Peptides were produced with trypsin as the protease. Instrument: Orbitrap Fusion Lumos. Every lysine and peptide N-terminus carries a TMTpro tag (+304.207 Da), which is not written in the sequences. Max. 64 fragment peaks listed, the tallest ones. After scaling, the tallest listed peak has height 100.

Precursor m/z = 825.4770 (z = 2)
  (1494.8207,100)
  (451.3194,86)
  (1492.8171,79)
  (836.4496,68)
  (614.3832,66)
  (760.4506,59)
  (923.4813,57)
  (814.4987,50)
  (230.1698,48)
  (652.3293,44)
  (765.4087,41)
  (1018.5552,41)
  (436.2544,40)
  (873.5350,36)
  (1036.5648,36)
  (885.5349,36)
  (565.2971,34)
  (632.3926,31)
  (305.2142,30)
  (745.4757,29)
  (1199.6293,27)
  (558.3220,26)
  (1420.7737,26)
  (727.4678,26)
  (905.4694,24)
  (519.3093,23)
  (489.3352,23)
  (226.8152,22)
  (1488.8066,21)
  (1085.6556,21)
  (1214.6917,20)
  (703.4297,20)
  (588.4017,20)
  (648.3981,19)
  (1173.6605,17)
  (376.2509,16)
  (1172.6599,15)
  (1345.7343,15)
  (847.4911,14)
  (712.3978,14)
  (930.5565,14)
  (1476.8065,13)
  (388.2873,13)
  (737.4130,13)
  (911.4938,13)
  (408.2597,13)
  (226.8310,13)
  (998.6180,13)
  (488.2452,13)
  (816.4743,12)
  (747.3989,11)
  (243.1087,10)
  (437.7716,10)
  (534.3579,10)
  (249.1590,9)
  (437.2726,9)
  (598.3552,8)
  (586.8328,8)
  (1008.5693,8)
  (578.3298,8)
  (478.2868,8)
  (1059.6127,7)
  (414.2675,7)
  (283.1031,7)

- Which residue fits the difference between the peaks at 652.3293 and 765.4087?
  The step is 113.0794; leucine or isoleucine (L/I) has residue mass 113.0841 and matches it.

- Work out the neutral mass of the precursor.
  With 1.00728 as the proton mass, (m/z − 1.00728) × 2 = 1648.939 Da.

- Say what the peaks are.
  451.3194 [y1] | 836.4496 [b5] | 614.3832 [y2] | 923.4813 [b6] | 814.4987 [y4] | 652.3293 [b3] | 765.4087 [b4] | 1018.5552 [b7-H2O] | 436.2544 [b1] | 1036.5648 [b7] | 885.5349 [y5] | 565.2971 [b2] | 305.2142 [cleaved tag] | 1199.6293 [b8] | 727.4678 [y3] | 905.4694 [b6-H2O] | 1085.6556 [y7] | 1214.6917 [y8] | 737.4130 [a4] | 408.2597 [a1] | 998.6180 [y6] | 816.4743 [precursor-H2O^2] | 747.3989 [b4-H2O] | 1008.5693 [a7]

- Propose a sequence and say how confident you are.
  1) MESLASLYK | near certain
Looks chimeric with: ALVDGIGQGGIYLAQNM(ox)K (3+), giving 489.3352 [b2] | 588.4017 [b3] | 598.3552 [y2] | 703.4297 [b4] | 712.3978 [y3] | 760.4506 [b5] | 873.5350 [b6] | 911.4938 [y5] | 930.5565 [b7] | 1172.6599 [b10]